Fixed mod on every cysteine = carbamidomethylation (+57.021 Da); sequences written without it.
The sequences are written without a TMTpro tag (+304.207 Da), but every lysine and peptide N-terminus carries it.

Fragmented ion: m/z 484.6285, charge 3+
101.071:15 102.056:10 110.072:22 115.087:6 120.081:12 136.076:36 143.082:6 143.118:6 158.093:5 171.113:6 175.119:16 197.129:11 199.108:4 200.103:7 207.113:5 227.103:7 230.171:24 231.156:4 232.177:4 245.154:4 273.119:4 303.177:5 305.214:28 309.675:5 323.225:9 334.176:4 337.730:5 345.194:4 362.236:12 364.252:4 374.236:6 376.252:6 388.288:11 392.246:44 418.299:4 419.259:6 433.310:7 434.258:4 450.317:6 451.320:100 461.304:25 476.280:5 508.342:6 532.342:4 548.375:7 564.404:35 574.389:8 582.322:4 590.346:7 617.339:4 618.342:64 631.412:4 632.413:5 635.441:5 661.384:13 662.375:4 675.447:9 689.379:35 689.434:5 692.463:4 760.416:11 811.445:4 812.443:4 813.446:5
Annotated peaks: 451.320 = y1+; 618.342 = b3+; 392.246 = b1+; 564.404 = y2+; 689.379 = b4+; 305.214 = cleaved tag; 461.304 = a2+; 101.071 = imm. Q; 661.384 = a4+; 760.416 = b5+; 102.056 = imm. E; 200.103 = internal AQ; 590.346 = a3+; 227.103 = internal PE; 433.310 = y1-H2O+; 115.087 = internal AA-CO; 143.082 = internal AA; 692.463 = y3+; 364.252 = a1+; 199.108 = internal PE-CO
ID: SPEAAQLK (confident)
Formula: C52[13C]14H112N12[15N]4O19 | Calculated monoisotopic mass: 1450.8641 Da | Error: -0.3 ppm | Intensity explained: 57% | Bonds covered: 6 of 7 | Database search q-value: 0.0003

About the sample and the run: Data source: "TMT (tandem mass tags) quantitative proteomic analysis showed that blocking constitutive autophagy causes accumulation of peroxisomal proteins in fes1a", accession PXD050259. The sample material stems from Arabidopsis thaliana. Recorded for this sample: material: seedlings; medium: MS solid medium. The digest was prepared with trypsin. The instrument was Q Exactive HF, and the fragmentation method was HCD.